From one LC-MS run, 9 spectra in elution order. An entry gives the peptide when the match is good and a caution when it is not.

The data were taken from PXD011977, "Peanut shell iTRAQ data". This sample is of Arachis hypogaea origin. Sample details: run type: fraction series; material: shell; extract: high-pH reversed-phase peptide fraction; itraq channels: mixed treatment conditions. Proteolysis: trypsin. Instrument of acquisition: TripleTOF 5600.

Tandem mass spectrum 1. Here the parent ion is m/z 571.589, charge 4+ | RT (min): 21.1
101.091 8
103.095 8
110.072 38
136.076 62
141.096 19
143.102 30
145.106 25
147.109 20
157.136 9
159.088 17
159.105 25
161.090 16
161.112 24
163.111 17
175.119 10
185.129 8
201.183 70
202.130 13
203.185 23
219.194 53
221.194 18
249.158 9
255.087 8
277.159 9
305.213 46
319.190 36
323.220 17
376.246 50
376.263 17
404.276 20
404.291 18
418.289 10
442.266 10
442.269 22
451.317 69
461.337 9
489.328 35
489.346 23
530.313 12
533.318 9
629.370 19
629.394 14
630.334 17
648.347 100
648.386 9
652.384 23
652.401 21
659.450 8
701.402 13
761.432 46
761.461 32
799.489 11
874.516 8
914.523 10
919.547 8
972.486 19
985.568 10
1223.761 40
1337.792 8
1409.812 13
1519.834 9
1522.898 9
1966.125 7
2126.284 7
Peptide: [+304.2054]-VEDLLADPENK[+304.2054]K[+304.2054] (0.99)
Elemental formula: C80[13C]21H171N24[15N]3O31
Share of listed intensity explained: 27%
Observed mass: 2282.327 Da
Assignments: cleaved tag at 305.21 | b1+ at 404.28 | y1+ at 451.32 | b2+ at 533.32 | b3-H2O+ at 630.33 | b3+ at 648.35 | b4+ at 761.43 | b5+ at 874.52 | y5+ at 1223.76 | y7+ at 1409.81 | y8+ at 1522.90

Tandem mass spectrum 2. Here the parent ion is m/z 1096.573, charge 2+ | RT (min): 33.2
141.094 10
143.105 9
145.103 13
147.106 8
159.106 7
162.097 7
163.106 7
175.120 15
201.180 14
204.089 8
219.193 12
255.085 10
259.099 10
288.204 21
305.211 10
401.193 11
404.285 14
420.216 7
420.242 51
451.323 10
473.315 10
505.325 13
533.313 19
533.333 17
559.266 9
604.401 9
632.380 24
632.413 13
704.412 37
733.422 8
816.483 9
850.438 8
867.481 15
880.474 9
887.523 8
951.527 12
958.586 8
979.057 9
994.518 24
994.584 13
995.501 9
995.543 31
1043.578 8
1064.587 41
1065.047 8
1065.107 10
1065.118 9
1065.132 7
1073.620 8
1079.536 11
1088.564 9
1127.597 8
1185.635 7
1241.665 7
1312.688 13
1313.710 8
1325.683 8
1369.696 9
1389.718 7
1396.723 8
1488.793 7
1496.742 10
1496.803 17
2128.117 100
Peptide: [+304.2054]-DLVTM[+15.9949]AGGPYYPVYLGR (0.99)
Elemental formula: C94[13C]7H154N23[15N]O28S
Share of listed intensity explained: 31%
Protein: Peroxidase (Ahy_B06g085187, A0A444YTT6)
Location: 130-146
Observed mass: 2191.131 Da
Assignments: y1+ at 175.12 | b1+ at 420.24 | a2+ at 505.33 | b2+ at 533.33 | a3+ at 604.40 | y6+ at 704.41 | b5-CH4SO+ at 816.48 | y7-NH3+ at 850.44 | y7+ at 867.48 | b5+ at 880.47 | b6-CH4SO+ at 887.52 | b6+ at 951.53 | precursor-CH4SO++ at 1064.59 | y9+ at 1127.60 | y11+ at 1241.67 | y12+ at 1312.69 | b10+ at 1325.68

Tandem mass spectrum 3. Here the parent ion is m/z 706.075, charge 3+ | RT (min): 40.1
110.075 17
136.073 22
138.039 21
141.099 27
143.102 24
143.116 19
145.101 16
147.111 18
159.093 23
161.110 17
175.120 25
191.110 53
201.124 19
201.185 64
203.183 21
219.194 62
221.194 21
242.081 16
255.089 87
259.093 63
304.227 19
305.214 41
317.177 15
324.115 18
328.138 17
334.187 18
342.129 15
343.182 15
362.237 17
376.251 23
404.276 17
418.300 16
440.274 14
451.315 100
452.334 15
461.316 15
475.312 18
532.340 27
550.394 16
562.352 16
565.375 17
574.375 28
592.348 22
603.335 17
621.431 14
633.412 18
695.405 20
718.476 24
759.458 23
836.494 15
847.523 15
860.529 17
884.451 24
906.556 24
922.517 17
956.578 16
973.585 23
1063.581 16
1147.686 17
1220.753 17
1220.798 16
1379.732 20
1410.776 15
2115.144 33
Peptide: [+304.2054]-SLSPFSSALETLQK[+304.2054] (0.60)
Observed mass: 2115.203 Da
Assignments: cleaved tag at 305.21 | y1+ at 451.32 | y2-NH3+ at 562.35 | b5+ at 836.49 | b8-H2O+ at 1063.58 | y10-NH3+ at 1410.78

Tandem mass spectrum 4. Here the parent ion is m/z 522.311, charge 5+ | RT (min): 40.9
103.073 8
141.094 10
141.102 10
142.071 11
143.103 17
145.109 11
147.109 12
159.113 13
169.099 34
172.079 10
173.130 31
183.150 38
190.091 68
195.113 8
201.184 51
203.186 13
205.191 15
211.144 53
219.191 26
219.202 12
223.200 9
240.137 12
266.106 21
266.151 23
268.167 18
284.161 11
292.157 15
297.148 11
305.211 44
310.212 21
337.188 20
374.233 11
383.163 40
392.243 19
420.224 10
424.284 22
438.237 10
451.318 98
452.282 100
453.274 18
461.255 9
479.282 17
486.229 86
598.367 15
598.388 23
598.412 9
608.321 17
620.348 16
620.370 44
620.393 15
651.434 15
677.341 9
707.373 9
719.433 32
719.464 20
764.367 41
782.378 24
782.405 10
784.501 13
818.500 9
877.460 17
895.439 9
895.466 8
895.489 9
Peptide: [+304.2054]-FPAVVAPPAATTVSLTESIK[+304.2054] (0.90)
Elemental formula: C106[13C]14H199N27[15N]2O34
Share of listed intensity explained: 30%
Observed mass: 2606.519 Da
Assignments: internal-APP at 266.15 | internal-PAV at 268.17 | cleaved tag at 305.21 | internal-APPA at 337.19 | a1+ at 424.28 | internal-PPAAT at 438.24 | y1+ at 451.32 | b1+ at 452.28 | b3+ at 620.37 | y3+ at 651.43 | b4+ at 719.43 | b5+ at 818.50

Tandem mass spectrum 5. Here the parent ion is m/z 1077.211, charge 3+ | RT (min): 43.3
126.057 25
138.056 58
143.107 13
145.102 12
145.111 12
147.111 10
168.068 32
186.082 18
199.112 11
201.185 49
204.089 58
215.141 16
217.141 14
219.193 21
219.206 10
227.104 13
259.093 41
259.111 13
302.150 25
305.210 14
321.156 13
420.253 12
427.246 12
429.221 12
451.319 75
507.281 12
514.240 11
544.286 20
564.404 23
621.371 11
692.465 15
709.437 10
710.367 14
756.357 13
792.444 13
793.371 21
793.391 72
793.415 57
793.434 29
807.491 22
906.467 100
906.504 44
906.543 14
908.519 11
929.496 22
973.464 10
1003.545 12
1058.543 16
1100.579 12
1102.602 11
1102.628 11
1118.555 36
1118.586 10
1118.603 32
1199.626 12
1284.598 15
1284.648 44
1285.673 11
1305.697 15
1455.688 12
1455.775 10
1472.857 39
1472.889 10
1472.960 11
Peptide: [+304.2054]-GTNTDIPDPFGLEIGNPEEGYEEK[+304.2054] (0.90)
Elemental formula: C128[13C]14H217N33[15N]2O50
Share of listed intensity explained: 29%
Observed mass: 3228.611 Da
Assignments: internal-PFG at 302.15 | y1+ at 451.32 | b5+ at 793.39 | b6+ at 906.47 | y5+ at 929.50 | b7+ at 1003.55 | y6+ at 1058.54 | b8+ at 1118.56 | y8+ at 1284.65 | y10+ at 1455.69

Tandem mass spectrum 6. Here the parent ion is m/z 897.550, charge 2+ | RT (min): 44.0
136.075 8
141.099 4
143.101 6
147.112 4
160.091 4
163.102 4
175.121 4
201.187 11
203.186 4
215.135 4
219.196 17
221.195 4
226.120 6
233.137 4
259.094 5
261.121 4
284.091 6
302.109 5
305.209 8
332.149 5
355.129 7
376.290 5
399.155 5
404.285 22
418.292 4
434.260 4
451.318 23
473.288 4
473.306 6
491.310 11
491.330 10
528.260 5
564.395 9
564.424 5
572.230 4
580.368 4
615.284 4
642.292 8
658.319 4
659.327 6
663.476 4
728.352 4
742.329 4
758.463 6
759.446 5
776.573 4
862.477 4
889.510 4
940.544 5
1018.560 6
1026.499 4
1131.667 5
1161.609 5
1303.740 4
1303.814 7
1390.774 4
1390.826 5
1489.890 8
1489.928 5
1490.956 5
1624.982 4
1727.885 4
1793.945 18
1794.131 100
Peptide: [+304.2054]-VSPGLMELVLK[+304.2054] (0.99)
Elemental formula: C68[13C]14H144N18[15N]2O21S
Share of listed intensity explained: 22%
Observed mass: 1793.085 Da
Assignments: a1+ at 376.29 | b1+ at 404.29 | y1+ at 451.32 | b2-H2O+ at 473.31 | b2+ at 491.31 | y2+ at 564.40 | y3+ at 663.48 | b5+ at 758.46 | b6+ at 889.51 | b7+ at 1018.56 | y9+ at 1303.81 | y10+ at 1390.83

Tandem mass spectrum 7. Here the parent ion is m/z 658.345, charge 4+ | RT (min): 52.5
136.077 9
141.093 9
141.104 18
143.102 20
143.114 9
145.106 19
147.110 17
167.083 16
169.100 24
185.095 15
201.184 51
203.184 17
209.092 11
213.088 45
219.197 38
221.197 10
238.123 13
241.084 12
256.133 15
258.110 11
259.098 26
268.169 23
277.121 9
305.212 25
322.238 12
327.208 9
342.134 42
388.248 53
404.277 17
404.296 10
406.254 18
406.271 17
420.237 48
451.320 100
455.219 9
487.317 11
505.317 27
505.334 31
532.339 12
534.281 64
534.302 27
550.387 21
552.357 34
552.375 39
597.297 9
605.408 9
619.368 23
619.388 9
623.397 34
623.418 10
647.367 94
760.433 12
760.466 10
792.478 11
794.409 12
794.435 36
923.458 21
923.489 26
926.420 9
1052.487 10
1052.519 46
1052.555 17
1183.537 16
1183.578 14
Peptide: [+304.2054]-DNLFEEMLQEPDEIATK[+304.2054] (0.99)
Elemental formula: C101[13C]14H184N26[15N]2O39S
Share of listed intensity explained: 39%
Observed mass: 2629.351 Da
Assignments: y2-NH3++ at 268.17 | cleaved tag at 305.21 | b1+ at 420.24 | y1+ at 451.32 | b2+ at 534.28 | y2+ at 552.38 | a3+ at 619.37 | y3+ at 623.40 | b3+ at 647.37 | b4+ at 794.44 | b5+ at 923.49 | b6+ at 1052.52 | b7+ at 1183.58

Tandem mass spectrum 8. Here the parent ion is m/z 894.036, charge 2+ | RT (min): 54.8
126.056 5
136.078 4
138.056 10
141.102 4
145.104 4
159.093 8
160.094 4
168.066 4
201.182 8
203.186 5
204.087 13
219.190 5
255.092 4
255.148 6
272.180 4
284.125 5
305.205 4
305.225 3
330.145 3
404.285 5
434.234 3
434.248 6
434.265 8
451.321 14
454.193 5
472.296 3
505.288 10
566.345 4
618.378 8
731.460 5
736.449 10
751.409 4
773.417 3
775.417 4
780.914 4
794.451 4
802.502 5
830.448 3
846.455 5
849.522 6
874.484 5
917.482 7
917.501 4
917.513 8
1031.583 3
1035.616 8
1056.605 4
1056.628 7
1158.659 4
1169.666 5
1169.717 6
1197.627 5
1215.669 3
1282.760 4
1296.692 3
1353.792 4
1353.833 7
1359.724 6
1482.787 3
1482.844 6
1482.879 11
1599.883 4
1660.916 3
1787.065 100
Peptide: [+304.2054]-EALIAITVAESLPR (0.90)
Elemental formula: C73[13C]7H139N20[15N]O24
Share of listed intensity explained: 14%
Protein: Ubiquitin thioesterase OTU (Ahy_A02g006899, A0A445EB07)
Location: 138-151
Observed mass: 1786.057 Da
Assignments: y2-NH3+ at 255.15 | b1+ at 434.25 | y4+ at 472.30 | b2+ at 505.29 | b3+ at 618.38 | b4+ at 731.46 | b5+ at 802.50 | y10+ at 1056.61 | y11+ at 1169.67 | y12+ at 1282.76 | y13+ at 1353.79
Likely co-fragmented peptide: [+304.2054]-VNAEGAALQGSGWVWLGLDK[+304.2054]/3 at m/z 893.83, with y2+ at 566.35 | y4+ at 736.45 | b5+ at 775.42 | b6+ at 846.46 | b7+ at 917.50

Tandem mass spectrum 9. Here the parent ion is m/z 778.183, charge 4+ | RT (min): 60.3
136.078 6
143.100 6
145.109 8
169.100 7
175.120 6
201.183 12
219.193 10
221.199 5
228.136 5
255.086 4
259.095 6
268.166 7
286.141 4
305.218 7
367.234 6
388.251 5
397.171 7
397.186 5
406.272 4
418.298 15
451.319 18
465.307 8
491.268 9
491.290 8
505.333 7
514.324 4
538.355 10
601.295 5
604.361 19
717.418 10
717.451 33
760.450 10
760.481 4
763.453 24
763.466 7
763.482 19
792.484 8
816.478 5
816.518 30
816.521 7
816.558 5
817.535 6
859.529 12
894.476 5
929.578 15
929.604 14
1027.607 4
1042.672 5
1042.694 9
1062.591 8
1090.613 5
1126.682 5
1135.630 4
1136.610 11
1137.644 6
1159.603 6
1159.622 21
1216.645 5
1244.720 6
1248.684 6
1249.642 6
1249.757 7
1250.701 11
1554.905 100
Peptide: [+304.2054]-ADLLVLLSDVEGLYSGPPSDPQSK[+304.2054] at M+1 (0.90)
Elemental formula: C125[13C]14H226N32[15N]2O45
Share of listed intensity explained: 31%
Observed mass: 3108.703 Da (M+1 peak)
Assignments: immonium Y at 136.08 | internal-VEG at 286.14 | internal-PPSD at 397.17 | y1+ at 451.32 | b2+ at 491.27 | y2+ at 538.36 | b3+ at 604.36 | b4+ at 717.45 | y4+ at 763.47 | b5+ at 816.52 | b6+ at 929.60 | b7+ at 1042.67 | y7+ at 1062.59 | y8+ at 1159.62 | y9+ at 1216.65 | b9+ at 1244.72